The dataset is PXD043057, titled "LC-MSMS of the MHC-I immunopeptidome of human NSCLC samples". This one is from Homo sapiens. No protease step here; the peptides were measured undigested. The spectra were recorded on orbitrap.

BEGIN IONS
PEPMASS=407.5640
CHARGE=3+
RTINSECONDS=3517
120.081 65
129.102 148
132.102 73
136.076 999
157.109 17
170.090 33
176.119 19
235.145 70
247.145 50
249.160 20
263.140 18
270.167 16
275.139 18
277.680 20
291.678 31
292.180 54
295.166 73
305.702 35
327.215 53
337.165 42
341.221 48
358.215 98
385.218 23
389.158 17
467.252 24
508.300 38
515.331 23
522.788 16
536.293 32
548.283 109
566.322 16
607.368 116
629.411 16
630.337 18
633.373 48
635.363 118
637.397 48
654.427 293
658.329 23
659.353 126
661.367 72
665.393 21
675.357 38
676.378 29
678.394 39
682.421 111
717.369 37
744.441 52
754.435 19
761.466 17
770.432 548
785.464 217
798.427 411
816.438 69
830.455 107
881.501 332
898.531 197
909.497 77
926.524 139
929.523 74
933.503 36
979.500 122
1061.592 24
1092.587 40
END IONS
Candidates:
  KYVERIHYI	secure
Modified residues: none
Formula: C58H89N15O14
Calculated monoisotopic mass: 1219.6713 Da
Precursor mass error: -1.0 ppm
Matched intensity: 36%
Protein match: Heme oxygenase 2 (HMOX2, P30519)
Protein positions: 133-141
Protein's organism: Homo sapiens
Precursor neutral mass: 1219.670 Da
Marked peaks: y1 at 132.102; immonium Y at 136.076; b2-NH3 at 275.139; y2 at 295.166; VER internal at 385.218; b8-H2O++ at 536.293; YVER internal at 548.283; b5-NH3 at 659.353; b5 at 676.378; y6 at 830.455; a7 at 898.531; b7-NH3 at 909.497; b7 at 926.524; y7 at 929.523; y8 at 1092.587